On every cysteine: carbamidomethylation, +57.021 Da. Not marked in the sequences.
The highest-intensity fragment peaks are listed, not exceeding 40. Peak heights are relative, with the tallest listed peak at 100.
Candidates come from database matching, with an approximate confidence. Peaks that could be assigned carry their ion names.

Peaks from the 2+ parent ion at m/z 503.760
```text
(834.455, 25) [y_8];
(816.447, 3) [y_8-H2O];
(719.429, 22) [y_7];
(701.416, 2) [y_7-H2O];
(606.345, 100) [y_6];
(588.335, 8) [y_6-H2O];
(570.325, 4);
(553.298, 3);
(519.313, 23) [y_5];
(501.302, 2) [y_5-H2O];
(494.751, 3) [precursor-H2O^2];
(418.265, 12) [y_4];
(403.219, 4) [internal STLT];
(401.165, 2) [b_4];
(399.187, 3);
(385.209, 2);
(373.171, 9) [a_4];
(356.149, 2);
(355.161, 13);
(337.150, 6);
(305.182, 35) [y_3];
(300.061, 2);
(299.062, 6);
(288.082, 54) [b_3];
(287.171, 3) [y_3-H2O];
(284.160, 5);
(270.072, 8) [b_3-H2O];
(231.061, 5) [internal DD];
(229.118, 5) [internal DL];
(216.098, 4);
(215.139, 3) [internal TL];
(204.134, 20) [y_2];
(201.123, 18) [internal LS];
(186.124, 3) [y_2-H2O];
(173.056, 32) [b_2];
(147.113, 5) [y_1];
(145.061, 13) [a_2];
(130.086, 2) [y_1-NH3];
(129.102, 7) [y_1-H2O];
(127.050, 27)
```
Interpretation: GDDLSTLTGK
Estimated confidence: probable
Modified residues: none
Formula: C41H71N11O18
Monoisotopic mass: 1005.4979 Da
Backbone bonds with an ion: 8 of 9
Protein match: Hypoxanthine-guanine phosphoribosyltransferase (HPRT1, P00492)
Position in protein: 119-128
Observed mass: 1005.505 Da

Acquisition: organism=Homo sapiens. Precursors were fragmented using HCD.